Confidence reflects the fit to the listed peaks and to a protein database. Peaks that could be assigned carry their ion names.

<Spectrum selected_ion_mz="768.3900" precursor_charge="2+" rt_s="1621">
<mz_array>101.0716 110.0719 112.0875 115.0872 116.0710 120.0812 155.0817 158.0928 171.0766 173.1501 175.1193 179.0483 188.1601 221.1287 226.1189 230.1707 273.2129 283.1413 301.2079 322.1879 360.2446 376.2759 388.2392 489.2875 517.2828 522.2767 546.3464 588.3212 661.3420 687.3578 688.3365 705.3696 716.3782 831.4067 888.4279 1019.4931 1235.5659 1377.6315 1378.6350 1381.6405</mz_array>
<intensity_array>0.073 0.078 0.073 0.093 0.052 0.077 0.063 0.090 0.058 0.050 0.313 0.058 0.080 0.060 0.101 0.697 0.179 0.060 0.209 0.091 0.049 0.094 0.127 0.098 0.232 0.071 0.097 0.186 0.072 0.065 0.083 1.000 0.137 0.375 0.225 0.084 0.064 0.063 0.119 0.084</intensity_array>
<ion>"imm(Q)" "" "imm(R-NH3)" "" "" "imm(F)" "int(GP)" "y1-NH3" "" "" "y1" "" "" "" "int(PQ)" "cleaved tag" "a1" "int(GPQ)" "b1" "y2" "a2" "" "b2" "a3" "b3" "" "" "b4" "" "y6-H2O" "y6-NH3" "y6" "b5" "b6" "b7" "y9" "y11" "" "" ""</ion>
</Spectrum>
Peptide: [+229.1629]-ASEAQDGPQTFR
Estimated confidence: 99%
Alternative assignments: none
Mods: a TMT 6/10/11-plex tag on the N-terminus; Elemental formula: C62[13C]4H103N18[15N]O23; Calculated monoisotopic mass: 1534.7579 Da; Bonds covered: 9 of 11; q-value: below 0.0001; Residues the ladder does not order: P8-T10

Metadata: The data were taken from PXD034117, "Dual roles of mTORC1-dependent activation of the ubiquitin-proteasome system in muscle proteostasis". This sample is of Mus musculus origin. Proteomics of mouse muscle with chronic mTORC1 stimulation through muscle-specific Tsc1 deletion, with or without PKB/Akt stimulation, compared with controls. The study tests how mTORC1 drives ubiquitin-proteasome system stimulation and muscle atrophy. Proteins were cut into peptides with trypsin. The instrument was Q Exactive HF.